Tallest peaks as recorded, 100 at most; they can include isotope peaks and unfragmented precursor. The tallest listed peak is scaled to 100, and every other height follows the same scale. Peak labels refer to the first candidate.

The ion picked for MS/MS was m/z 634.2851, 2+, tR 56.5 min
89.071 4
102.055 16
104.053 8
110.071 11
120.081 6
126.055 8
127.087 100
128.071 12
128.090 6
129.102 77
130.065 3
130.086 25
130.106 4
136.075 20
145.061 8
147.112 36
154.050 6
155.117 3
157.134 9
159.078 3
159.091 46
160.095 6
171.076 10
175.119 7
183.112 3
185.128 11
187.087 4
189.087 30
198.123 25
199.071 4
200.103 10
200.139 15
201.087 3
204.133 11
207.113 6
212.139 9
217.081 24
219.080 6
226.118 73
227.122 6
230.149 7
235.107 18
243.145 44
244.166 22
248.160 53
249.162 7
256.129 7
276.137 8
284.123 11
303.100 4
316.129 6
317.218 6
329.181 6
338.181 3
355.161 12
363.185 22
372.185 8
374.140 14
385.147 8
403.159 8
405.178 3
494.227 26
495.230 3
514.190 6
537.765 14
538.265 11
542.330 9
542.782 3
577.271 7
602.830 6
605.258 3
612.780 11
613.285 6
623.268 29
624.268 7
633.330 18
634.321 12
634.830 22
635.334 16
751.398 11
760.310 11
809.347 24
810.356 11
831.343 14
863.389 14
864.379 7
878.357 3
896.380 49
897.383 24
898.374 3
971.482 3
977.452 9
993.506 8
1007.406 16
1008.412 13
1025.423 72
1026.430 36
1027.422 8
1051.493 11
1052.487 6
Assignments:
  102.06 imm E
  104.05 imm M
  129.10 y1-H2O
  130.09 y1-NH3
  130.11 y1-H2O isotope
  147.11 y1
  159.09 imm W
  160.10 imm W isotope
  189.09 internal-ES-CO
  199.07 internal-ES-H2O
  217.08 internal-ES
  226.12 b2-NH3
  227.12 b2-NH3 isotope
  230.15 y2-H2O
  243.15 b2
  248.16 y2
  249.16 y2 isotope
  316.13 internal-WE
  355.16 b3-NH3
  363.19 y3
  372.19 b3
  385.15 internal-ESW-H2O
  403.16 internal-ESW
  405.18 y6++
  494.23 y4
  495.23 y4 isotope
  605.26 y5-H2O
  623.27 y5
  624.27 y5 isotope
  809.35 y6
  810.36 y6 isotope
  896.38 y7
  897.38 y7 isotope
  1007.41 y8-H2O
  1008.41 y8-H2O isotope
  1025.42 y8
  1026.43 y8 isotope
Hits:
1. [+43.0058]-AKESWEMDTK: very strong
Error: +0.5 ppm
Organism: Homo sapiens
Order not shown by the fragments: A1-K2

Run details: Sample from Homo sapiens. Digest: trypsin. Which fragmentation method? HCD.